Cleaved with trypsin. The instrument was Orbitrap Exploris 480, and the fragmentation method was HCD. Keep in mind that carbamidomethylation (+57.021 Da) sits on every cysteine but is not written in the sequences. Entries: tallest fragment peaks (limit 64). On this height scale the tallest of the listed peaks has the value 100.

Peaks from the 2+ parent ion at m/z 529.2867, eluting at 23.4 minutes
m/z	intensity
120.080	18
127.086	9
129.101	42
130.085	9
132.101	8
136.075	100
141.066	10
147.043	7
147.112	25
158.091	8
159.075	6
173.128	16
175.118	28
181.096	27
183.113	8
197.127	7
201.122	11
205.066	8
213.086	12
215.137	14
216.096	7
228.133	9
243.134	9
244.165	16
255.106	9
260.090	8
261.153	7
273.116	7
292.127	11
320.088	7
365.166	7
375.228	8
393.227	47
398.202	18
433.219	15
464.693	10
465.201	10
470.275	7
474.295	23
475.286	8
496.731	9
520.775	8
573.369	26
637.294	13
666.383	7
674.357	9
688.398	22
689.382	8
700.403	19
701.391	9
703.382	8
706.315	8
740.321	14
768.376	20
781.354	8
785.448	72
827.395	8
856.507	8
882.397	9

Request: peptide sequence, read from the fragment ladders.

The precursor m/z of 529.2867 at charge 2+ translates to a neutral mass of 1056.559 Da.

Here is the y series, read from the C-terminus and starting from water plus a proton (19.018):
y1 175.118: +156.100 = R
y3 375.228: +200.110 = possibly L/I + S, or T + V
y4 474.295: +99.067 = V
y5 573.369: +99.074 = V
y6 688.398: +115.029 = D
y7 785.448: +97.050 = P
Remaining mass between the last y ion and MH+: 272.12 = an unread stretch

b ions in order from the N-terminus, measured from a proton (1.007):
b2 159.075: +158.068 = possibly A + S, or G + T
b3 273.116: +114.041 = N

Combined: [gap 158.068]NPDVV[gap 200.110]R. These steps give only the mass of each gap.

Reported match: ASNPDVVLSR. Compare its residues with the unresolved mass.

- AS: calculated 158.069, observed 158.068
- LS: calculated 200.116, observed 200.110
The whole peptide comes to 1056.556 Da, against 1056.559 measured.

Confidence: confident
Annotated peaks: b2-H2O+ at 141.066 | y1-NH3+ at 158.091 | b2+ at 159.075 | y1+ at 175.118 | b3-H2O+ at 255.106 | b3+ at 273.116 | y3+ at 375.228 | y7++ at 393.227 | y4+ at 474.295 | precursor-NH3++ at 520.775 | y5+ at 573.369 | y6+ at 688.398 | y7+ at 785.448